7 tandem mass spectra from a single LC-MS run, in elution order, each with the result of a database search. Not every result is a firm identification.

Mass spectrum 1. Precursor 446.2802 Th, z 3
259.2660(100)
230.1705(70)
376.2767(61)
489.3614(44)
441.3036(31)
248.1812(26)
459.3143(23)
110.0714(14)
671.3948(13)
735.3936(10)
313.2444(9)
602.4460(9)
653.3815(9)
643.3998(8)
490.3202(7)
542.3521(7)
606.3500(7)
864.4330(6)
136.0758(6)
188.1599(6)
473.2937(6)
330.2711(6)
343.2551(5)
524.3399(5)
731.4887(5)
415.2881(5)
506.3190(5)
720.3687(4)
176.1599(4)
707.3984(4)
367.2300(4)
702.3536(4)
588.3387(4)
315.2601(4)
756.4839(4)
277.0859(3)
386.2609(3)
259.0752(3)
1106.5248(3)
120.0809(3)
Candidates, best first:
1. K(tmt)TM(ox)ELIK(tmt) (85%)
2. (tmt)-KTM(ox)ELIK(tmt) (5%)
The peaks do not settle the modification site.
Elemental formula: C54[13C]8H111N11[15N]2O16S
Cleavages seen: 5 of 6
Precursor neutral mass: 1335.819 Da
Fragment annotation, assuming the first: 230.1705: cleaved tag | 330.2711: a1 | 376.2767: y1 | 441.3036: b2-H2O | 459.3143: b2 | 489.3614: y2 | 542.3521: b3-CH4SO | 588.3387: b3-H2O | 602.4460: y3 | 606.3500: b3 | 671.3948: b4-CH4SO | 707.3984: a4 | 731.4887: y4 | 735.3936: b4

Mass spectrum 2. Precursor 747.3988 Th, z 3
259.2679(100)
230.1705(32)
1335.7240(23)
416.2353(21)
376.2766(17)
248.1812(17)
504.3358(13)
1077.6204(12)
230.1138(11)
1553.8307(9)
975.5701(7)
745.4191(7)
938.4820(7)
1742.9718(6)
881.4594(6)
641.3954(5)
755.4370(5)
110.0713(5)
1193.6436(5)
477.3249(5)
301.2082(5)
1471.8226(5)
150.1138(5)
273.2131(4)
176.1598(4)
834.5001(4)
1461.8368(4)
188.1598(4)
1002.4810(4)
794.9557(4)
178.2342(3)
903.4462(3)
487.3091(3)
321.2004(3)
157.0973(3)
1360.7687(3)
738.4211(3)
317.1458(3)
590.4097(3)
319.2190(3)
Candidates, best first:
1. (tmt)-Q(-nh3)LESM(ox)QGPSVTVNHQK(tmt) (20%)
2. (tmt)-QLESM(ox)Q(-nh3)GPSVTVNHQK(tmt) (20%)
The peaks do not settle the modification site.
Precursor neutral mass: 2239.175 Da
Fragment annotation, assuming the first: 110.0713: H immonium | 230.1705: cleaved tag | 321.2004: y3²⁺ | 376.2766: y1 | 487.3091: y2-NH3 | 504.3358: y2 | 641.3954: y3 | 755.4370: y4 | 881.4594: b6-CH4SO | 938.4820: b7-CH4SO | 1002.4810: b7

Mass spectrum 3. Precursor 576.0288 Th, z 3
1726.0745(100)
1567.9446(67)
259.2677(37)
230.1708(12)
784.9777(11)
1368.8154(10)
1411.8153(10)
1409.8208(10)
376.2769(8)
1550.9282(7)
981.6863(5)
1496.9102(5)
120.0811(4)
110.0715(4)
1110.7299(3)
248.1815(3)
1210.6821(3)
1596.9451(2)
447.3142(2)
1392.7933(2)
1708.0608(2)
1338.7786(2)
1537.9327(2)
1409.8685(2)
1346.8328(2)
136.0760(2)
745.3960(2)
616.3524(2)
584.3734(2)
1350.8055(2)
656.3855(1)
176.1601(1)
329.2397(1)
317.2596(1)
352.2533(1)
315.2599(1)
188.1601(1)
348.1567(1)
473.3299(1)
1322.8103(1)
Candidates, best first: unassigned
Precursor neutral mass: 1725.065 Da

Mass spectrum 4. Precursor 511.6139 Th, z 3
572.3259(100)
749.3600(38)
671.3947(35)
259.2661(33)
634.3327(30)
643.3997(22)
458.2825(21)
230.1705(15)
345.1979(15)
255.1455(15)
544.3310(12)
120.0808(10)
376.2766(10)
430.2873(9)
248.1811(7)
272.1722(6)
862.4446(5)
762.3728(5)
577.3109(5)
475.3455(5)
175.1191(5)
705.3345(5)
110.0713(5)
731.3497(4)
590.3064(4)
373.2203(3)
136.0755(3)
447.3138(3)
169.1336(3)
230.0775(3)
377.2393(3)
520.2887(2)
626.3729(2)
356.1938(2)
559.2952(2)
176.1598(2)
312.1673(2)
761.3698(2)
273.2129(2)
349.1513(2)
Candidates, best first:
1. (tmt)-DINVIN(deam)GGFTPR (99%)
Elemental formula: C65[13C]4H110N17[15N]O21
Cleavages seen: 11 of 11
Precursor neutral mass: 1531.820 Da
Fragment annotation: 120.0808: F immonium | 175.1191: y1 | 230.0775: int(N(deam)GG) | 230.1705: cleaved tag | 255.1455: y2-NH3 | 272.1722: y2 | 345.1979: b1 | 356.1938: y3-NH3 | 373.2203: y3 | 430.2873: a2 | 458.2825: b2 | 520.2887: y4 | 544.3310: a3 | 559.2952: y5-H2O | 572.3259: b3 | 577.3109: y5 | 634.3327: y6 | 643.3997: a4 | 671.3947: b4 | 731.3497: y7-H2O | 749.3600: y7 | 862.4446: y8

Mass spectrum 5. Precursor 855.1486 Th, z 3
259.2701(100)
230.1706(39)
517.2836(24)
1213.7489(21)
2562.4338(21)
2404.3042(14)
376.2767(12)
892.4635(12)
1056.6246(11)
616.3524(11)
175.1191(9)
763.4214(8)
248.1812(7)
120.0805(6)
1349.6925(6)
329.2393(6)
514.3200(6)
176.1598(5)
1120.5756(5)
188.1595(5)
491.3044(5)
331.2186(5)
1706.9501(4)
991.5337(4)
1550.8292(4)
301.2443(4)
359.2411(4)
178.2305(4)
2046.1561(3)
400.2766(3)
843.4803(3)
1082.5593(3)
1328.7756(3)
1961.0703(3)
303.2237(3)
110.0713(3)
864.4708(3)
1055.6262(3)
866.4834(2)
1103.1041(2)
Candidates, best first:
1. (tmt)-TADVFEVEIDK(tmt)PSALEIAR picked at isotope +2 (99%)
Elemental formula: C109[13C]8H191N25[15N]2O36
Cleavages seen: 12 of 18
Precursor neutral mass: 2562.424 Da (M+2 peak)
Fragment annotation: 120.0805: F immonium | 175.1191: y1 | 230.1706: cleaved tag | 303.2237: a1 | 331.2186: b1 | 359.2411: y3 | 517.2836: b3 | 616.3524: b4 | 763.4214: b5 | 864.4708: a6 | 892.4635: b6 | 991.5337: b7 | 1120.5756: b8 | 1213.7489: y9 | 1328.7756: y10 | 1961.0703: b14

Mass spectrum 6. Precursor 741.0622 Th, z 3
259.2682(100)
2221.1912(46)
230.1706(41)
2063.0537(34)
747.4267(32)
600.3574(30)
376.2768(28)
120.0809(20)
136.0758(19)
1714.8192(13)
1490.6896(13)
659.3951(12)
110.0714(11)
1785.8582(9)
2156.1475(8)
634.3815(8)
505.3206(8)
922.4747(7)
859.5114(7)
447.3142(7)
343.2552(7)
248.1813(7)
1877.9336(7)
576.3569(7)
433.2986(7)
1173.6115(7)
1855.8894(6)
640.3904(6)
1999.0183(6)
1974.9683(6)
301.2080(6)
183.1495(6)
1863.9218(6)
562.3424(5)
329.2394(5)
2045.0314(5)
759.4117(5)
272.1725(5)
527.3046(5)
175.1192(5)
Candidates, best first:
1. (tmt)-LSFGVQTFEDDLLEK(tmt) with a sodium ion in place of a proton (+21.982 Da) (unlocalised) (40%)
Precursor neutral mass: 2220.165 Da
Fragment annotation: 120.0809: F immonium | 230.1706: cleaved tag | 343.2552: b1 | 376.2768: y1 | 505.3206: y2 | 634.3815: b4 | 1490.6896: b11 | 2221.1912: p

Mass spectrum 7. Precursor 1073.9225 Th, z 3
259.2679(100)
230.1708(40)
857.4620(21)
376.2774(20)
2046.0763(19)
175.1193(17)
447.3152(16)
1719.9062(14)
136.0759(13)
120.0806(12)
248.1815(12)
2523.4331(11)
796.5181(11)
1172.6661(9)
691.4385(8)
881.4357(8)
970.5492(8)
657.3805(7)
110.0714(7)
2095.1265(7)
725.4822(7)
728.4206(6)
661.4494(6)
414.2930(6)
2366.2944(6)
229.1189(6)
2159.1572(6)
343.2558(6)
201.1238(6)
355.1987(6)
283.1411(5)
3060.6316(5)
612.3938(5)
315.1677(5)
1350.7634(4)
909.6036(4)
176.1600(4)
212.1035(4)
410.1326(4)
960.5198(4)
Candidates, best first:
1. (tmt)-IAPTIALNNLN(deam)ADYQDTIDASLTIAK(tmt) picked at isotope +1 (40%)
2. (tmt)-IAPTIALN(deam)NLNADYQDTIDASLTIAK(tmt) picked at isotope +1 (25%)
3. (tmt)-IAPTIALNN(deam)LN(deam)ADYQDTIDASLTIAK(tmt) (5%)
4. (tmt)-IAPTIALN(deam)NLN(deam)ADYQDTIDASLTIAK(tmt) (5%)
Precursor neutral mass: 3218.746 Da (M+1 peak)
Fragment annotation, assuming the first: 136.0759: Y immonium | 230.1708: cleaved tag | 343.2558: b1 | 376.2774: y1 | 414.2930: b2 | 447.3152: y2 | 612.3938: b4 | 661.4494: y4 | 725.4822: b5 | 796.5181: b6 | 909.6036: b7

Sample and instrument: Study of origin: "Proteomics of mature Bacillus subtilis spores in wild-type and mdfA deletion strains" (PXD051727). Sample origin: Bacillus subtilis PY79. Sample details: strain: PY79; material: mature spores; extract: high pH reversed-phase peptide fraction; fraction: 4. Digestion of the proteins employed trypsin. The data come from Orbitrap Fusion.